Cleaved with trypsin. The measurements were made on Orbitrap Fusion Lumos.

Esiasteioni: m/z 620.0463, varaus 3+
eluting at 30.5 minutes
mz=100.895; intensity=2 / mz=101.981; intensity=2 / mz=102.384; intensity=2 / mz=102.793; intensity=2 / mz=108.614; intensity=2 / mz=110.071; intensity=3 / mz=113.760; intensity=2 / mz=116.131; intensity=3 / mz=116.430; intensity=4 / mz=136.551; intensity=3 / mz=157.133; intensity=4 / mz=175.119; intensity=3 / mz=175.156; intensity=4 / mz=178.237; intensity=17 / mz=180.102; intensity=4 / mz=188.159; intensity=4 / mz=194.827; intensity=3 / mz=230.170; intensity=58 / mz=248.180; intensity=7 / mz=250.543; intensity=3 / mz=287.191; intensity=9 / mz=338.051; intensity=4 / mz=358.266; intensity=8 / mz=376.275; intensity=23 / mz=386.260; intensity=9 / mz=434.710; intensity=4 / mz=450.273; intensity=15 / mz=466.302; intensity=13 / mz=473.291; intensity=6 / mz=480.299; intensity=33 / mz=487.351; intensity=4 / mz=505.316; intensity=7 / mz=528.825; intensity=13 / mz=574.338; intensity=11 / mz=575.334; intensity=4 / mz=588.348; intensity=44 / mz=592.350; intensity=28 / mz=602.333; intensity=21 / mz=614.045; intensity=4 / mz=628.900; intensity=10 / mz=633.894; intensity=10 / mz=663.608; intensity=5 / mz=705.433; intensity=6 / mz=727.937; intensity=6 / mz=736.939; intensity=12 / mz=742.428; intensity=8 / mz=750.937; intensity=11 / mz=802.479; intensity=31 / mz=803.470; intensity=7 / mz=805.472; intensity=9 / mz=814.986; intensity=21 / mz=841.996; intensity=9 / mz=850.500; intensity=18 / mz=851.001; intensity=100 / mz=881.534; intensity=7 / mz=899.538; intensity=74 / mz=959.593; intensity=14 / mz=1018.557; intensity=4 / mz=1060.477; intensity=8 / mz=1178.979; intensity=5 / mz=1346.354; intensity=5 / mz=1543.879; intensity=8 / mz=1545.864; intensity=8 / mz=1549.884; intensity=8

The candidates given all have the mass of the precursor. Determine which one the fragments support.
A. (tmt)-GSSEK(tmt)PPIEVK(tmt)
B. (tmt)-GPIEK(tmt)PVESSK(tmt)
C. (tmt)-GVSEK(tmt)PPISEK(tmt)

The answer is C. The number of matched b and y ions is 2 for A, 2 for B and 17 for C.

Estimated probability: 99%
Marked peaks: y1 (376.28), y2 (505.32), y3 (592.35), y4 (705.43), y5 (802.48), y6 (899.54), y6++ (450.27), y7++ (628.90), y9++ (736.94), b1 (287.19), b2 (386.26), b3 (473.29), b4 (602.33), b5 (959.59), b5++ (480.30), b6++ (528.83), b8++ (633.89), y3-H2O (574.34), y6-H2O (881.53), y9-H2O++ (727.94), a2 (358.27), precursor-H2O+++ (614.05), cleaved tag (230.17)